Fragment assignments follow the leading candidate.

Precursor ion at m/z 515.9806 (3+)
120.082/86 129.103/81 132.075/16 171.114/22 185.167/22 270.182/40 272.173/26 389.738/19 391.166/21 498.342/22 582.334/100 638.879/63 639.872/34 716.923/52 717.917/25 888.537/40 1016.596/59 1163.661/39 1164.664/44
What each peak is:
m/z 272.173: y2 +PR
m/z 498.342: y4 +LL
m/z 888.537: y7 +DFK
m/z 1016.596: y8 +Q
m/z 1163.661: y9 +F
m/z 582.334: y9^2+
m/z 638.879: y10^2+ +I
m/z 716.923: y12^2+ +GV
m/z 171.114: b2 +IG
m/z 270.182: b3 +V
m/z 391.166: internal FQD
m/z 120.082: imm F
m/z 1164.664: y9 isotope
Peptide call: IGVIFQDFKLLPR
Confidence in the match: 99%
Molecular formula: C75H120N18O17; Theoretical neutral mass: 1544.9079 Da; Error: +7.8 ppm; Bonds covered: 8 of 12; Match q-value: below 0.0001; Protein: Cell division ATP-binding protein FtsE (ftsE, A0A8S0WDZ0); Residues: 81-93; Observed mass: 1544.920 Da; Residues the ladder does not order: D7-K9, P12-R13

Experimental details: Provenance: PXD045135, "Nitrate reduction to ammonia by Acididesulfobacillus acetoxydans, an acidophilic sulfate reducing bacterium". The material is from Acididesulfobacillus acetoxydans. Acididesulfobacillus acetoxydans, an acidophilic sulfate reducer, was grown with nitrate or sulfate as electron acceptor to find enzymes of dissimilatory nitrate reduction to ammonium. Comparative proteomics of four biological replicates per condition was performed. The sample: strain: DSM 29876; material: cells; medium: anoxic basal medium with glycerol and yeast extract; time: mid-exponential phase; treatment: sulfate as electron acceptor (20 mM sulfate). Digestion was done with trypsin. MS/MS on Orbitrap Exploris 480, fragmentation by HCD.